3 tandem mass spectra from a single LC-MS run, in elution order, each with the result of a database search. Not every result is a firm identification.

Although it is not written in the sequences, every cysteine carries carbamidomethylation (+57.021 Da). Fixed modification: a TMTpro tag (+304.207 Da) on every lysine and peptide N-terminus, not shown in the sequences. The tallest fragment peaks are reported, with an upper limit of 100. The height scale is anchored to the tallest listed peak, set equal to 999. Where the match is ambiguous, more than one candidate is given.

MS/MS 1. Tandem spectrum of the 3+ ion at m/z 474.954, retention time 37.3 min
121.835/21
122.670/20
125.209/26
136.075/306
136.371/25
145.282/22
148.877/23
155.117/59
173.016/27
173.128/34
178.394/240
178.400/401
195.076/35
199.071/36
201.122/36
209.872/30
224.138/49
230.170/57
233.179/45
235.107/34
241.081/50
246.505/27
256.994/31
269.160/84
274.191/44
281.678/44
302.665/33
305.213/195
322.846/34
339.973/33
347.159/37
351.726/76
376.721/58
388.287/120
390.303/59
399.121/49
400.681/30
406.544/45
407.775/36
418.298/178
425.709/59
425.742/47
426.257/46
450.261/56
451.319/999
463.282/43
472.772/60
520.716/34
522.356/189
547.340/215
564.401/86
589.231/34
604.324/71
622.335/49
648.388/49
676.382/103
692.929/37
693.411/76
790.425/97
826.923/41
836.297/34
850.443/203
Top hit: unknown

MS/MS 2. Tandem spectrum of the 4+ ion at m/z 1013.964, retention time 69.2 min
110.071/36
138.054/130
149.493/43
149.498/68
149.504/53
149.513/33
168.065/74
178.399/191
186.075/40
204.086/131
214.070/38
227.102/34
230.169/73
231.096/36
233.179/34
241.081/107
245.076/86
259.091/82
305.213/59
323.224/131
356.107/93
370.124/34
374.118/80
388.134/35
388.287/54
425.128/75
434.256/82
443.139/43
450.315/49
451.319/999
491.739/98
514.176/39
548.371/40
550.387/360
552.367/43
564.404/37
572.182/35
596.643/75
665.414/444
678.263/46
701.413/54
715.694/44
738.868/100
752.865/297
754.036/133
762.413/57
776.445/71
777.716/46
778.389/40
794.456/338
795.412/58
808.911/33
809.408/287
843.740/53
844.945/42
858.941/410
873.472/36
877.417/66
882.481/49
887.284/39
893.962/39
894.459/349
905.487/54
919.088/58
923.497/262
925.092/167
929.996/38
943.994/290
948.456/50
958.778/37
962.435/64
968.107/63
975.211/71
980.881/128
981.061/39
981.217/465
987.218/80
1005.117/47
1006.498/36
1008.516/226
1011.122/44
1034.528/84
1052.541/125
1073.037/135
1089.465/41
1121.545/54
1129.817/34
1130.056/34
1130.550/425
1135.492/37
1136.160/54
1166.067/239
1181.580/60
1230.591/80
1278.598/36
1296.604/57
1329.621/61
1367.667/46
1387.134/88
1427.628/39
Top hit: no reliable match

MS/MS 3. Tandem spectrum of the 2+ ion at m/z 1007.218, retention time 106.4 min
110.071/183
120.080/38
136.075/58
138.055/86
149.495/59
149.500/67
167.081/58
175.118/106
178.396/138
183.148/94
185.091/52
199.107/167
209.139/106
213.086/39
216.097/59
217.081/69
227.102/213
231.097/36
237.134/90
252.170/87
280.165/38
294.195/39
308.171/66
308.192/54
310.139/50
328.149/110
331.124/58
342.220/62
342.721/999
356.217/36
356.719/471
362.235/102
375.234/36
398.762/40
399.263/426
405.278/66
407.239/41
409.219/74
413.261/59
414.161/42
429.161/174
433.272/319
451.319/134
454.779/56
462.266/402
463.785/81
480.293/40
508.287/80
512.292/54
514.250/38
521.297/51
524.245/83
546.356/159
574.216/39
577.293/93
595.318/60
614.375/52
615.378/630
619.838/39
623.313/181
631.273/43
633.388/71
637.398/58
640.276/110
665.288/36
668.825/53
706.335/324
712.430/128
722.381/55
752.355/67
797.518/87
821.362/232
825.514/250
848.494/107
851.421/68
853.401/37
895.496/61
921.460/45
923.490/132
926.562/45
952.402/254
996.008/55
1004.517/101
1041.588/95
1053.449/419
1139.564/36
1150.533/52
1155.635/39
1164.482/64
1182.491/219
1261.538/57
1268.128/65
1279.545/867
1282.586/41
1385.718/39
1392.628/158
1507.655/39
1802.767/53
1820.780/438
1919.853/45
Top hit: no reliable match

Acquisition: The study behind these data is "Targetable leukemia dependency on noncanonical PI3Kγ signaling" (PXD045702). The biological material was derived from Homo sapiens. Recorded for this sample: extract: phosphopeptide enrichment (Fe-NTA). For digestion, trypsin was used. Instrument: Orbitrap Fusion Lumos (fragmentation by HCD).